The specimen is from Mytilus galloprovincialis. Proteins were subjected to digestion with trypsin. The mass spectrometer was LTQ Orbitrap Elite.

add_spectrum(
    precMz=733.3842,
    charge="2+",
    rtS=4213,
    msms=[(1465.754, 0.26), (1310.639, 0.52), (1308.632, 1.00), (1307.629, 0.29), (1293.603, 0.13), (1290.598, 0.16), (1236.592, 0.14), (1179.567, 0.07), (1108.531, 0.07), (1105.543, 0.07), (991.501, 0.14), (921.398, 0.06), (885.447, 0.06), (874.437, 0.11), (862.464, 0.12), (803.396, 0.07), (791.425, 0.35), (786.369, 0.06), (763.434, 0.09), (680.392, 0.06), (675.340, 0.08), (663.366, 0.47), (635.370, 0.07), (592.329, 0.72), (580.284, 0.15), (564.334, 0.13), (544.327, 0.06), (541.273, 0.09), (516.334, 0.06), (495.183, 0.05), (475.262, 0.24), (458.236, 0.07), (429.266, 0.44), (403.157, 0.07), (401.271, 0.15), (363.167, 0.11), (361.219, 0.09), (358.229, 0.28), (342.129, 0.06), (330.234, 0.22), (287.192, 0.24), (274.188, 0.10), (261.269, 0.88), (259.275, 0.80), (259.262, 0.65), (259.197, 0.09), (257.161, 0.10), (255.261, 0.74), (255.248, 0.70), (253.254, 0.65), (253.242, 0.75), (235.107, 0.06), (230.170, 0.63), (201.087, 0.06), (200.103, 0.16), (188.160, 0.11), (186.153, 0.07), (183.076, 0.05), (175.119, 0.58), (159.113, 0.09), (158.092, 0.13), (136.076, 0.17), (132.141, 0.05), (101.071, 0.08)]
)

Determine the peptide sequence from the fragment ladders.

Precursor m/z 733.3842 at 2+ works out to 1464.754 Da neutral mass.

y ladder, read from the C-terminal end, beginning with water plus a proton (19.018):
y1 175.119: +156.101 = R
y2 274.188: +99.069 = V
y3 361.219: +87.031 = S
y4 475.262: +114.043 = N
y6 675.340: +200.078 = possibly A + E
y7 803.396: +128.056 = Q
y8 874.437: +71.041 = A
y10 1108.531: +234.094 = possibly A + Y, or F + S, or H + P
y11 1179.567: +71.036 = A
Delta mass, final y ion to intact peptide (MH+): 286.19 = G with the terminal +229.16

b ladder, starting at 1.007 for a proton, read from the N-terminus:
b1 287.192: +286.185 = G with the terminal +229.16
b2 358.229: +71.037 = A
b3 429.266: +71.037 = A
b4 592.329: +163.063 = Y
b5 663.366: +71.037 = A
b6 791.425: +128.059 = Q
b7 862.464: +71.039 = A
b8 991.501: +129.037 = E
b9 1105.543: +114.042 = N
MH+ less water exceeds the last b ion by 342.21, corresponding to a stretch of undetermined residues

Result: [TMT6plex]-GAAYAQAENSVR, 1464.752 Da (calculated).

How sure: secure
Explained peaks: 175.119 y1, 274.188 y2, 361.219 y3, 475.262 y4, 675.340 y6, 803.396 y7, 874.437 y8, 1108.531 y10, 1179.567 y11, 287.192 b1, 358.229 b2, 429.266 b3, 592.329 b4, 663.366 b5, 791.425 b6, 862.464 b7, 991.501 b8, 1105.543 b9, 158.092 y1-NH3, 257.161 y2-NH3, 458.236 y4-NH3, 786.369 y7-NH3, 259.197 a1, 330.234 a2, 401.271 a3, 564.334 a4, 635.370 a5, 763.434 a6, 1465.754 parent, 363.167 int YAQ, 101.071 imm. Q, 136.076 imm. Y, 230.170 intact tag